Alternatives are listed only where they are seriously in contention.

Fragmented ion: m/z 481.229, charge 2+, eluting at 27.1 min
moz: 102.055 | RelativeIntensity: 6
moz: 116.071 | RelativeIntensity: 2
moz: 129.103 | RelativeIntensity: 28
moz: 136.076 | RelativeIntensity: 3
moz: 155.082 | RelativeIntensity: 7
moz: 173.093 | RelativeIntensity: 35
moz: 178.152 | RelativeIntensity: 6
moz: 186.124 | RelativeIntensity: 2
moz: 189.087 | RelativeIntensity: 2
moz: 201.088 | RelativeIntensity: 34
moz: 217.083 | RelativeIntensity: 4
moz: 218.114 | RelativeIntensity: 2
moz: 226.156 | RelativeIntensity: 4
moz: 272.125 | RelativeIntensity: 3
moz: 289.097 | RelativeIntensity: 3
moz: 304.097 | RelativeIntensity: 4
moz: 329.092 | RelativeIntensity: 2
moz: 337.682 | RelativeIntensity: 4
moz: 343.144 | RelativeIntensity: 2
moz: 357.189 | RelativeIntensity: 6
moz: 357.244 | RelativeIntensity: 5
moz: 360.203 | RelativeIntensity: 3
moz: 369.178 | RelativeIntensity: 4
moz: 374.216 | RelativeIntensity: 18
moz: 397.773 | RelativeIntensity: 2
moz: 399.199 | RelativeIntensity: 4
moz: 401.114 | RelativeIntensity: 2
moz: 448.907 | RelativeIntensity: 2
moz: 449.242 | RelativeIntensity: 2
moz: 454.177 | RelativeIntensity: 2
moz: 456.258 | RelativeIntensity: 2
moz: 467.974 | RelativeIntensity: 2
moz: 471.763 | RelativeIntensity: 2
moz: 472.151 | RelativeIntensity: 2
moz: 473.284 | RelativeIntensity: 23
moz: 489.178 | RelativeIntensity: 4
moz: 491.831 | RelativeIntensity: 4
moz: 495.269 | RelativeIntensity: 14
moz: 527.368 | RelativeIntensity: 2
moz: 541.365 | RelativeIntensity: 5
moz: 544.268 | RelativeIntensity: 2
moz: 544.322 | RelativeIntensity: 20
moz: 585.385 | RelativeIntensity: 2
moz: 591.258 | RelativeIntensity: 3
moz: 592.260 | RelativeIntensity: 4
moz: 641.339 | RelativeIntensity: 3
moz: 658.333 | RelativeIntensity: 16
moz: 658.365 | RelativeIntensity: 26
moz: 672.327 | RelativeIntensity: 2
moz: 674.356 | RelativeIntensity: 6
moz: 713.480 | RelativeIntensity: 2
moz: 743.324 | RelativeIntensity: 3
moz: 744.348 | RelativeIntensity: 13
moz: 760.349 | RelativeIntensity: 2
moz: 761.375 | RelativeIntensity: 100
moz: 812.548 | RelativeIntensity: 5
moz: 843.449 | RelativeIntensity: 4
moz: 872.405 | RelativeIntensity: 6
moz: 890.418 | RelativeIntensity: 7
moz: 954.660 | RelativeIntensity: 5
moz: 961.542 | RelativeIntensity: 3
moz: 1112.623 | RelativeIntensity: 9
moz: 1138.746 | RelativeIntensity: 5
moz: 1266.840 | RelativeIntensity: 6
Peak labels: {"102.055": "immonium E", "173.093": "a2", "201.088": "b2", "218.114": "y2", "289.097": "internal CNA", "304.097": "b3", "357.189": "y3-NH3", "374.216": "y3", "401.114": "b4-NH3", "456.258": "y4-NH3", "472.151": "b5-NH3", "473.284": "y4", "489.178": "b5", "544.322": "y5", "641.339": "y6-NH3", "658.365": "y6", "744.348": "b7", "761.375": "y7", "872.405": "b8", "890.418": "y8"}
ID: AECNAVRQA [confident]
Mods: none
Chemical formula: C37H64N14O14S
Calculated mass: 960.4447 Da
Matched intensity: 61%
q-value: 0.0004
Precursor neutral mass: 960.443 Da
Residues the ladder does not order: none

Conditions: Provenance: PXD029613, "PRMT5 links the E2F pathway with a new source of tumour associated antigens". Sample source (organism): Homo sapiens. The sample: strain: HCT116; material: colon cancer cells. The experiment did not involve protease digestion of the sample. Tandem mass spectra were obtained on Orbitrap Fusion Lumos.